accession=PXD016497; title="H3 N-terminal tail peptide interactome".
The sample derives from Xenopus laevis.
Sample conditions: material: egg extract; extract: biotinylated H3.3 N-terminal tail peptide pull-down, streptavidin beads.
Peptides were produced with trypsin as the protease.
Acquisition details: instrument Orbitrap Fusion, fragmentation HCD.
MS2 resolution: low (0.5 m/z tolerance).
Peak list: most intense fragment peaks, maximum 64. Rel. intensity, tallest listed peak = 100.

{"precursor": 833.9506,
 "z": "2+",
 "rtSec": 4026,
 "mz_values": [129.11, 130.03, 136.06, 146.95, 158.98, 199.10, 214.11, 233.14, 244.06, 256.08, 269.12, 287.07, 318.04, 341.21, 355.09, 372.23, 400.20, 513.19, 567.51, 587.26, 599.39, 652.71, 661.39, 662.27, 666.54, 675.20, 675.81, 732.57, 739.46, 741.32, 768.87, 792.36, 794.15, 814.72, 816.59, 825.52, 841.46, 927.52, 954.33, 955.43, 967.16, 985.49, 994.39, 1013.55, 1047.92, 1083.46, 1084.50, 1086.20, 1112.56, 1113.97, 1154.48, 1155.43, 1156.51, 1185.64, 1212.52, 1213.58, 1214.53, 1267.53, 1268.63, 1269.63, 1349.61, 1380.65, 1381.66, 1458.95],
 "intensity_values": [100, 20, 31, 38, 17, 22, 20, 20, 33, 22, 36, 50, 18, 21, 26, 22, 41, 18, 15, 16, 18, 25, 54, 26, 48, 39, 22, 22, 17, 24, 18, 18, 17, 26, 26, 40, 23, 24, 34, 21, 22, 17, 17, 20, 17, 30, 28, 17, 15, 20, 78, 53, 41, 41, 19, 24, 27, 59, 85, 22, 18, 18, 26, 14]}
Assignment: ASQIIAEIRETHLW - 99%
Modified residues: none | Chemical formula: C75H119N21O22 | Precursor mass error: +1.7 ppm | Matched intensity: 31% | Cleavages seen: 8 of 13 | Precursor neutral mass: 1665.887 Da | Order not shown by the fragments: A1-Q3, R9-T11, L13-W14
Fragment ions: b3-H2O (269.12); b3 (287.07); y2 (318.04); a4 (372.23); b4 (400.20); b5 (513.19); b12 2+ (675.20); y6 (841.46); y7 (954.33); y7 M+1 (955.43); y8 (1083.46); y9 (1154.48); y9 M+1 (1155.43); b11 (1212.52); y10 (1267.53); b12 (1349.61); y11 (1380.65)